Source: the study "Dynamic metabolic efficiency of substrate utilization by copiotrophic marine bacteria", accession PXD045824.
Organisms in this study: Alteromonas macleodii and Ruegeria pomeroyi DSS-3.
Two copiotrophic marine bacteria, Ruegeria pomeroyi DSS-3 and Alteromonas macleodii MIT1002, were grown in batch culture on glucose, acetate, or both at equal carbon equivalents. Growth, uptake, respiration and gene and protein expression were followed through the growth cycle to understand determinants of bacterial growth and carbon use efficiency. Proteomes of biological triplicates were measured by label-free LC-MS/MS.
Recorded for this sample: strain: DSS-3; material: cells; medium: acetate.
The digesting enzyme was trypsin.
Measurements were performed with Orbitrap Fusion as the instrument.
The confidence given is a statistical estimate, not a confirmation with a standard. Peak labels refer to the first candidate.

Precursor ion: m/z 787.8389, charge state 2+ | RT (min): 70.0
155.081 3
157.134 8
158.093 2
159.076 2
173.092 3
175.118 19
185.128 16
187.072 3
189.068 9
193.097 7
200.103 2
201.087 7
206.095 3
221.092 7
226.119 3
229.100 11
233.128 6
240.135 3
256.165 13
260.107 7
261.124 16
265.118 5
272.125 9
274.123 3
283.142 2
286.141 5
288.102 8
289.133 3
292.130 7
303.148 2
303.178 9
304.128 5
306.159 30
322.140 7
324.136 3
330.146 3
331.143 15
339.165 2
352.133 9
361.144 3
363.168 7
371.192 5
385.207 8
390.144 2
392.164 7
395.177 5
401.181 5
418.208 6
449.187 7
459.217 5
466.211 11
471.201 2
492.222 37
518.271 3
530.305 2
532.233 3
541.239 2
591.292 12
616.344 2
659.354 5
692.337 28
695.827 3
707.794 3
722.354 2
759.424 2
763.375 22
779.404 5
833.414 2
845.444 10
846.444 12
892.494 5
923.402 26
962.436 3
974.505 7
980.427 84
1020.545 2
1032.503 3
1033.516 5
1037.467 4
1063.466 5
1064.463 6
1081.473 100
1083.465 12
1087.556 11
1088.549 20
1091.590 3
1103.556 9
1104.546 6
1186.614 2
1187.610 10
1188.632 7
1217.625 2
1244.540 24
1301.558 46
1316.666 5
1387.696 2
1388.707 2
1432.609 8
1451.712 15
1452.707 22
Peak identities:
155.081,int(AT-18)
158.093,y1-17
159.076,int(TG)
173.092,int(AT)
175.118,y1
187.072,int(GE)
189.068,int(MG)
193.097,int(GY-28)
221.092,int(GY)
260.107,int(AMG)
265.118,int(YT)
274.123,b3
286.141,int(VGE)
289.133,y2-17
303.148,a4
304.128,int(GYT-18)
306.159,y2
322.140,int(GYT)
331.143,b4
352.133,int(MGY)
390.144,int(TGC[Carbamidomethyl]A)
492.222,y4
532.233,y10-18^2+
541.239,y10^2+
591.292,y5
692.337,y6
707.794,y13-18^2+
763.375,y7
923.402,y8
980.427,y9
1063.466,y10-18
1064.463,y10-18 M+1
1081.473,y10
1083.465,b11
1244.540,y11
1301.558,y12
1432.609,y13
Candidate sequences:
* AAMGYTGC[Carbamidomethyl]ATVGEMR (prob. 99%)
Modified residues: carbamidomethylation on C8
Precursor error: -3.5 ppm
Share of listed intensity explained: 59%
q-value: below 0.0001
Order not shown by the fragments: G12-E13